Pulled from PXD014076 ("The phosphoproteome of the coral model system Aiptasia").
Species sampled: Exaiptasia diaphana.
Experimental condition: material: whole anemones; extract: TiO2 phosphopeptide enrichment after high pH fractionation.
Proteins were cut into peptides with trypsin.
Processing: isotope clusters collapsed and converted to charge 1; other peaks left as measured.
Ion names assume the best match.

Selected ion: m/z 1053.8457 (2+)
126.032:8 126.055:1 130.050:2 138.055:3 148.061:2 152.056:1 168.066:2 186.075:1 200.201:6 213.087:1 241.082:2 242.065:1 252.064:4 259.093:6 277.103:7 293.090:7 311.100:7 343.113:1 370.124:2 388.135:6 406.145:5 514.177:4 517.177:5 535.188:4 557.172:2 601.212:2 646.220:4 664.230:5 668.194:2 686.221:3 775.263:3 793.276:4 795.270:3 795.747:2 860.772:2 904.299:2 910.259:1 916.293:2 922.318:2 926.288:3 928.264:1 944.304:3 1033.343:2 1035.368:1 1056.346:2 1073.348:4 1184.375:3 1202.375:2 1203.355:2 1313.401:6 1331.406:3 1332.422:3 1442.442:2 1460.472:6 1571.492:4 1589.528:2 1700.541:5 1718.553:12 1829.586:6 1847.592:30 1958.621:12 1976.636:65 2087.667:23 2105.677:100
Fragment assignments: b2-H2O (241.082) | b2 (259.093) | b3-H2O (370.124) | b3 (388.135) | b4 (517.177) | b5 (646.220) | b6 (775.263) | b7 (904.299) | y14-NH3++ (916.293) | b8 (1033.343) | y8-H2O (1056.346)
Top candidate: EEEEEEEEDDEET(ph)EEK
Match confidence: more likely than not
Neutral mass: 2105.677 Da